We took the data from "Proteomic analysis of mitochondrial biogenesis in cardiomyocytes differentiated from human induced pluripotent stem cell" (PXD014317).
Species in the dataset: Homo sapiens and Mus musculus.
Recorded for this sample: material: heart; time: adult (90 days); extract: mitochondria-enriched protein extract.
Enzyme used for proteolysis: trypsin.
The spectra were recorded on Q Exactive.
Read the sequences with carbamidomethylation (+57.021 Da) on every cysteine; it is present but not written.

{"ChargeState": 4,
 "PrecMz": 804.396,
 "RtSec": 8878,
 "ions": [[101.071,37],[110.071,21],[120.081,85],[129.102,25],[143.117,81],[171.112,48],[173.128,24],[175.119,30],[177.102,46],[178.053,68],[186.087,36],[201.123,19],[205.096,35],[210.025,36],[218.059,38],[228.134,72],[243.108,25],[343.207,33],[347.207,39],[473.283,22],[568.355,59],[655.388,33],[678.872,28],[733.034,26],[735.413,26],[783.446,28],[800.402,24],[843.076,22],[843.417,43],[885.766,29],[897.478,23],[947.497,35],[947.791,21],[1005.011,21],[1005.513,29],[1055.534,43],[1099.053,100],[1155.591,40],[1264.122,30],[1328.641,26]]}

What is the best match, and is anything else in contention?
* GIGFGQGAGCLSTDTGEHLGLQFQQSPKPAR, confident, 99%

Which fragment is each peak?
175.119 → y(1)
343.207 → y(3)
568.355 → y(5)
655.388 → y(6)
783.446 → y(7)
678.872 → y(12) 2+
735.413 → y(13) 2+
947.497 → y(17) 2+
1005.011 → y(18) 2+
1055.534 → y(19) 2+
1099.053 → y(20) 2+
733.034 → y(20) 3+
1155.591 → y(21) 2+
1264.122 → y(23) 2+
843.076 → y(23) 3+
885.766 → y(25) 3+
171.112 → b(2)
228.134 → b(3)
143.117 → a(2)
173.128 → int. LS-CO
177.102 → int. GF-CO
186.087 → int. GQ
201.123 → int. LS
205.096 → int. GF
218.059 → int. GC
243.108 → int. GQG
101.071 → imm Q
110.071 → imm H
120.081 → imm F
843.417 → y(23) 3+ M+1
1005.513 → y(18) 2+ M+1

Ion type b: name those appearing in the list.
b2 and b3.